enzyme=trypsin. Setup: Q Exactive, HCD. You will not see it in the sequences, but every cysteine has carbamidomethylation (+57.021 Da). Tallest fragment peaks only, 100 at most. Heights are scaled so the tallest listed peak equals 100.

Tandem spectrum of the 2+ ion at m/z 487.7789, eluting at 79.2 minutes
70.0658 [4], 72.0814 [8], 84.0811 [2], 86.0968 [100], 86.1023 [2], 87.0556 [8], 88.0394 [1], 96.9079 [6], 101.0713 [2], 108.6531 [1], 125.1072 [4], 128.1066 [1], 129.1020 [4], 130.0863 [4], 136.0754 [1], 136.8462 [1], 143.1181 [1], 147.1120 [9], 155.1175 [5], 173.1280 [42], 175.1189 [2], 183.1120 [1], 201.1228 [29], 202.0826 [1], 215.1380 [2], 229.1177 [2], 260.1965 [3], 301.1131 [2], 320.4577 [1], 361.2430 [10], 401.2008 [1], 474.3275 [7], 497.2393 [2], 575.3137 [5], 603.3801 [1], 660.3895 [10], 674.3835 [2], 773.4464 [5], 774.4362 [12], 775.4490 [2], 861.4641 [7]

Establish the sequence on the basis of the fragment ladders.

The uncharged mass of the precursor at m/z 487.7789 (2+) is 973.543 Da.

Reading the y ions from the C-terminus, with water plus a proton (19.018) as the start:
y1 147.1120: +128.0942 = K
y2 260.1965: +113.0845 = L/I
y3 361.2430: +101.0465 = T
y4 474.3275: +113.0845 = L/I
y ion 660.3895: +186.0620 = a mass that would fit W, or A + D, or E + G
y ion 774.4362: +114.0467 = N
y ion 861.4641: +87.0279 = S
Last y ion to whole peptide (MH+): 113.09 = L/I

So far the sequence reads LSN<186.0620>LTLK, with masses in place of the unread parts. Each L may be isoleucine.

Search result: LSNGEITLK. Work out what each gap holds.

Gap 186.0620 -> GE (186.064)
Total: 973.544 Da calculated, 973.543 Da from the precursor.

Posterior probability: 0.99
Labelled peaks: 147.1120 [y1+], 260.1965 [y2+], 361.2430 [y3+], 474.3275 [y4+], 660.3895 [y6+], 774.4362 [y7+], 861.4641 [y8+], 201.1228 [b2+], 129.1020 [y1-H2O+], 130.0863 [y1-NH3+], 183.1120 [b2-H2O+], 173.1280 [a2+], 202.0826 [internal-SN], 215.1380 [internal-IT], 301.1131 [internal-NGE], 401.2008 [internal-GEIT], 84.0811 [imm K-NH3], 86.0968 [imm L/I], 87.0556 [imm N]